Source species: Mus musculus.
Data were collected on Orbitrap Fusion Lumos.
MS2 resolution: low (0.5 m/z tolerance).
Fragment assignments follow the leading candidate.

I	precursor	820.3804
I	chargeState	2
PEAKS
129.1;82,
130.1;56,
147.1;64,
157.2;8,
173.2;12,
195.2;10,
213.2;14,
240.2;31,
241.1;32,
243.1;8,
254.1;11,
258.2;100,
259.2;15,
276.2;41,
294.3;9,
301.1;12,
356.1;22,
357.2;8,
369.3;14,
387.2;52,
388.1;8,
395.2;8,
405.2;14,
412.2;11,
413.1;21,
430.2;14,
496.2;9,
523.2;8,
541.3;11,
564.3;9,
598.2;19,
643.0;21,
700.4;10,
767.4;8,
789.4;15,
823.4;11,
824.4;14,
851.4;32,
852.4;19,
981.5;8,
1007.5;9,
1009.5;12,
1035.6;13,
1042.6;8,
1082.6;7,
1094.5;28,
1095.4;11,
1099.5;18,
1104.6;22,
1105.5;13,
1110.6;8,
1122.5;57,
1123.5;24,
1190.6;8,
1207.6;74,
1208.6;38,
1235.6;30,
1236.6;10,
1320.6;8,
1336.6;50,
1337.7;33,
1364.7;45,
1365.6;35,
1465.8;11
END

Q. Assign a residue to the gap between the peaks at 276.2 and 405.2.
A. The separation is 129.0, consistent with glutamate (E) at residue mass 129.0.

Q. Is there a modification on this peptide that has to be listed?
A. Yes, specifically ammonia loss on the N-terminus.

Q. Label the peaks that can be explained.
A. {"129.1": "y1-H2O", "147.1": "y1", "213.2": "a2", "241.1": "b2", "258.2": "y2-H2O", "276.2": "y2", "356.1": "b3", "357.2": "b3 M+1", "387.2": "y3-H2O", "395.2": "b4-H2O", "405.2": "y3", "413.1": "b4", "523.2": "b5-H2O", "541.3": "b5", "598.2": "b6", "643.0": "y12++", "700.4": "y13++", "789.4": "y7", "823.4": "a8", "851.4": "b8", "852.4": "b8 M+1", "1007.5": "a10", "1035.6": "b10", "1042.6": "y9", "1082.6": "y10-NH3", "1094.5": "a11", "1099.5": "y10", "1104.6": "b11-H2O", "1122.5": "b11", "1123.5": "b11 M+1", "1235.6": "b12", "1236.6": "b12 M+1", "1364.7": "b13", "1365.6": "b13 M+1"}

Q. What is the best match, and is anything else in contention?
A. (-17.03)-QEDGQGPRPSSIEEK [99%]

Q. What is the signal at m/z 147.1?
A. m/z 147.1 is y1: the last residue (K), charge 1+.